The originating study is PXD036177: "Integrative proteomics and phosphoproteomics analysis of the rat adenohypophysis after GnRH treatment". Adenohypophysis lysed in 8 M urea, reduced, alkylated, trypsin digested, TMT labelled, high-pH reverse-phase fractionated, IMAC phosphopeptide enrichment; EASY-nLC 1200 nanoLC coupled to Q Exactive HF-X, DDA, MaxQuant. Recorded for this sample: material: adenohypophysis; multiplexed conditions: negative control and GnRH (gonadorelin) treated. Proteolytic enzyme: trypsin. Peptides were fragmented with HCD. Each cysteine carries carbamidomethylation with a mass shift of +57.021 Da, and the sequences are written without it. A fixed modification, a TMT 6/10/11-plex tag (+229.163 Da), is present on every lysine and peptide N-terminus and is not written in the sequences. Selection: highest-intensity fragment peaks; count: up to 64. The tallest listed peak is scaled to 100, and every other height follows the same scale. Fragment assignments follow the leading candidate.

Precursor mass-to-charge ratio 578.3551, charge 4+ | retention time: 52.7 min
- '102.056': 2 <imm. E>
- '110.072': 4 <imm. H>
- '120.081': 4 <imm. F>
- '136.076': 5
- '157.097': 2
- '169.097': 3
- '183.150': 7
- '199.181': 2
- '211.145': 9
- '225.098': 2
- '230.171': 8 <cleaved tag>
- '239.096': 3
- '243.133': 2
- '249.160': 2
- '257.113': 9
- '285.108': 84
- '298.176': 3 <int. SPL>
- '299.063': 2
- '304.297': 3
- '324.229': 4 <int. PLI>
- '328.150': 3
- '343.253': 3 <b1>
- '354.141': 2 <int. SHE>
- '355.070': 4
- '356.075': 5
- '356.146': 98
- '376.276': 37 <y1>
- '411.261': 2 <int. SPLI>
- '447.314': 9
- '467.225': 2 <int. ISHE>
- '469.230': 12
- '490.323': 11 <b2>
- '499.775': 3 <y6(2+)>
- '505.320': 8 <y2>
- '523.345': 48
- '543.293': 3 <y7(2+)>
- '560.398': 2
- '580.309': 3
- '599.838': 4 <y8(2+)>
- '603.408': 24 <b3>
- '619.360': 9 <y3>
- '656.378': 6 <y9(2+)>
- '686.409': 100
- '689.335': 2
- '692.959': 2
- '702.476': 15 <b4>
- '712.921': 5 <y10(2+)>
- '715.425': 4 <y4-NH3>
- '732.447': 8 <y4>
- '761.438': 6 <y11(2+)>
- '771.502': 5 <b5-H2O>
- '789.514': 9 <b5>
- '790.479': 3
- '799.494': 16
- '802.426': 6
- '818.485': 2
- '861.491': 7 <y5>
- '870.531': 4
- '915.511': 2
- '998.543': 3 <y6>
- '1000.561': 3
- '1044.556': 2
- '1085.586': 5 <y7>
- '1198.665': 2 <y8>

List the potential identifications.
1. LFLVSPLIISHEINEK, probability 0.99

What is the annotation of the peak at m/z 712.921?
The annotation at m/z 712.921 is y10(2+), which stands for the last 10 residues (LIISHEINEK), charge 2+.